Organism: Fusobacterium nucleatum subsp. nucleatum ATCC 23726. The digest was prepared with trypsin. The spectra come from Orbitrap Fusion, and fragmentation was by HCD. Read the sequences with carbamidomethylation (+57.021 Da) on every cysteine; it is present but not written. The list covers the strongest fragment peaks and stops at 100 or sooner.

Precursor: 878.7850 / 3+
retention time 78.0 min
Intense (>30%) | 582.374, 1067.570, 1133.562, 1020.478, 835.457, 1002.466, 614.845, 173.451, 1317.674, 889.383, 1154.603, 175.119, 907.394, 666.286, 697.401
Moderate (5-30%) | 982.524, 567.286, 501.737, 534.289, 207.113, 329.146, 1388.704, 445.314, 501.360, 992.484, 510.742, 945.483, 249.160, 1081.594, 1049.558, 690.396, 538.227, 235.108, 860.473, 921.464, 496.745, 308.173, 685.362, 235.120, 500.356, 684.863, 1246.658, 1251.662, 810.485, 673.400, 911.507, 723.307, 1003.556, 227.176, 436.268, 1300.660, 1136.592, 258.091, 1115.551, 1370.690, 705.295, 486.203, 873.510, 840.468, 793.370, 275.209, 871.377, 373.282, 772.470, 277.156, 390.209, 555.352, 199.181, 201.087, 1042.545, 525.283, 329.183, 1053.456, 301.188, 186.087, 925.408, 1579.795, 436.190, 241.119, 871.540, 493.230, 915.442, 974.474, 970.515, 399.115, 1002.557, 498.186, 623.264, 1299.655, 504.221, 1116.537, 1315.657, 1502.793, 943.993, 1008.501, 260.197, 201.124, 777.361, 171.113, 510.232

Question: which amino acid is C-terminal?
K, that is, lysine.

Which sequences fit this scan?
EAEAHQGPSIIIAYSPCIN[Deamidated]HGIKK - 0.99

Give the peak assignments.
171.113 = internal GI, 186.087 = internal QG, 199.181 = internal II-CO, 201.087 = b2, 201.124 = internal SI, 207.113 = internal AY-CO, 227.176 = internal II, 235.108 = internal AY, 258.091 = internal PC, 275.209 = y2, 308.173 = internal HGI, 436.268 = internal HGIK, 445.314 = y4, 486.203 = internal PCIN[Deamidated], 501.737 = b10-H2O++, 510.232 = a5, 510.742 = b10++, 534.289 = y9++, 538.227 = b5, 567.286 = b11++, 582.374 = y5, 623.264 = internal PCIN[Deamidated]H, 666.286 = b6, 697.401 = y6, 705.295 = b7-H2O, 723.307 = b7, 810.485 = y7, 889.383 = b9-H2O, 907.394 = b9, 970.515 = y8, 992.484 = a10, 1002.466 = b10-H2O, 1020.478 = b10, 1067.570 = y9, 1115.551 = b11-H2O, 1116.537 = b11-NH3, 1133.562 = b11, 1136.592 = y10-H2O, 1154.603 = y10, 1300.660 = b13-NH3, 1317.674 = b13, 1370.690 = y12-H2O, 1388.704 = y12

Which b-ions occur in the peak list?
b2, b5, b6, b7, b9, b10, b11 and b13.